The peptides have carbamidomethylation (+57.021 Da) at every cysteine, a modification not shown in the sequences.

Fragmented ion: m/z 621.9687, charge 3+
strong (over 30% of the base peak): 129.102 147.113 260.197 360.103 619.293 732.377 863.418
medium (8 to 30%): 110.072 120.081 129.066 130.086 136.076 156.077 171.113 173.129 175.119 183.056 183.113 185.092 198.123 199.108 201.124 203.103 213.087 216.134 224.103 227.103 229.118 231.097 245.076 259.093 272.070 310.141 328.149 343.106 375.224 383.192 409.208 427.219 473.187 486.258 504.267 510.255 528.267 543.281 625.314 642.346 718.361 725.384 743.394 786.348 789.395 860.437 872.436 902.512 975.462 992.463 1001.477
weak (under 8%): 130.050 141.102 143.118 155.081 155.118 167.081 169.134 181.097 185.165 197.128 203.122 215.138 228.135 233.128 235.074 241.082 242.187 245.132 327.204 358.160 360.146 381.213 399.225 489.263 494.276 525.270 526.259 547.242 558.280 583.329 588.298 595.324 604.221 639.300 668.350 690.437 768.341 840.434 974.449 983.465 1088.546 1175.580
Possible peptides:
  SKPETVTEEMLDEDLK (0.99)
Modifications: none | Theoretical neutral mass: 1862.8819 Da | Precursor error: +1.3 ppm | Explained intensity: 52% | Cleavages seen: 12 of 15 | Neutral mass: 1862.884 Da | Residues the ladder does not order: S1-K2, P3-T5
Assignments: y1-H2O 129.102 | y5 619.293 | y6 732.377 | y2 260.197 | y7 863.418 | y1 147.113 | internal DED 360.103 | y4 504.267 | internal PET 328.149 | internal PET-H2O 310.141 | b2 216.134 | internal LDED 473.187 | b2-NH3 199.108 | internal PETV 427.219 | y1-NH3 130.086 | y3 375.224 | y8 992.463 | b9 1001.477 | b8 872.436 | b5 543.281 | b6-NH3 625.314 | b6 642.346 | y4-H2O 486.258 | b7 743.394 | b2-H2O 198.123 | internal PETVT 528.267 | b7-H2O 725.384 | y2-H2O 242.187 | b5-H2O 525.270 | y8-H2O 974.449 | internal LDE 358.160 | b9-H2O 983.465

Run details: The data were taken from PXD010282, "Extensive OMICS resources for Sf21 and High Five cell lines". The study covers Spodoptera frugiperda and Trichoplusia ni. The protease used was trypsin. The software merged each recognised isotope cluster into one peak at charge 1.